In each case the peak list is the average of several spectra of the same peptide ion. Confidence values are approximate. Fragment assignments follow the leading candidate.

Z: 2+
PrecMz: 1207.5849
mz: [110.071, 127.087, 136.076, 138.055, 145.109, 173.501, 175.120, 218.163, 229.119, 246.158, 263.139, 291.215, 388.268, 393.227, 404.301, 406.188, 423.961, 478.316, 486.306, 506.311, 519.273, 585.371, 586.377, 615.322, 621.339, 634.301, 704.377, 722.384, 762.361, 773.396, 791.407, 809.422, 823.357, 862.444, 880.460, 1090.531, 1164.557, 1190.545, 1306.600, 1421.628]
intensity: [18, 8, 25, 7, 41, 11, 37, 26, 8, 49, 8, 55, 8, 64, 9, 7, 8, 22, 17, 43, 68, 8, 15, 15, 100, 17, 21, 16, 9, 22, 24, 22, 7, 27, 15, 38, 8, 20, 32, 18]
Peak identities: 175.12 y(1)+ | 406.19 y(3)+ | 519.27 y(4)+ | 634.30 y(5)+ | 762.36 y(6)+ | 1090.53 y(9)+ | 1306.60 y(11)+ | 1421.63 y(12)+ | 246.16 b(1)+ | 393.23 b(2)+ | 506.31 b(3)+ | 621.34 b(4)+ | 722.38 b(5)+ | 809.42 b(6)+ | 880.46 b(7)+ | 704.38 b(5)-H2O+ | 791.41 b(6)-H2O+ | 862.44 b(7)-H2O+ | 218.16 a(1)+ | 478.32 a(3)+ | 229.12 ID internal | 145.11 intact tag
What it could be: {"(itraq4)-TFIDTSALDTDNTIQDIC(cam)AR": 0.99}
Explained intensity: 72%
Backbone bonds with an ion: 15 of 19
Stretches of unproven order: T10-D11, N12-I14, C18-A19

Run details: The sample was obtained from Plasmodium falciparum. Note that fragmentation was by HCD.